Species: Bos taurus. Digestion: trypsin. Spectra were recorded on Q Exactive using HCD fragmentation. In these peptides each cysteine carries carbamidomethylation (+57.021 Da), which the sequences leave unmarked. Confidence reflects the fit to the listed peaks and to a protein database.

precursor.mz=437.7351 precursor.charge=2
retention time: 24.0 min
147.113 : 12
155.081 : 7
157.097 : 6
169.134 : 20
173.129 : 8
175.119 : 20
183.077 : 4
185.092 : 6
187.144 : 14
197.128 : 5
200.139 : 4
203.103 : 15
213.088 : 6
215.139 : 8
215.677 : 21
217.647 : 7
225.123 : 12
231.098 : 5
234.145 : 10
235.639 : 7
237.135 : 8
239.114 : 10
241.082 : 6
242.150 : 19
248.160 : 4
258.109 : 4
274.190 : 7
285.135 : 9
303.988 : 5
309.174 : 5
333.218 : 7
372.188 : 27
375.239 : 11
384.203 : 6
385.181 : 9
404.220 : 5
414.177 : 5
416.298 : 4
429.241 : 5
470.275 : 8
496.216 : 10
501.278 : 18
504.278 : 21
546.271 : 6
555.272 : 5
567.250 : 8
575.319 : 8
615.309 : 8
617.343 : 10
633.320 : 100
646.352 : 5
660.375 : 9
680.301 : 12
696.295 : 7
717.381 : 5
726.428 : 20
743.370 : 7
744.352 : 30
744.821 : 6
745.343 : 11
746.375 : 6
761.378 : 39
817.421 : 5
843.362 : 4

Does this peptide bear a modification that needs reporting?
No, nothing to report.

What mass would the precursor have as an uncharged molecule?
873.456 Da = 2 × (m/z − 1.00728).

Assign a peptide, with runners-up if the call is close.
IQEESLR [98%]

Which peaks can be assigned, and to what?
175.119 [y1+], 375.239 [y3+], 504.278 [y4+], 633.320 [y5+], 761.378 [y6+], 242.150 [b2+], 615.309 [y5-H2O+], 743.370 [y6-H2O+], 744.352 [y6-NH3+], 372.188 [y6-H2O++], 225.123 [b2-NH3+], 258.109 [QE internal]
Probable co-eluting peptide: HTEQAEFHVSK (3+), giving 147.113 [y1+], 234.145 [y2+], 239.114 [b2+], 470.275 [y4+], 496.216 [b4+], 567.250 [b5+], 617.343 [y5+], 696.295 [b6+], 817.421 [y7+], 843.362 [b7+]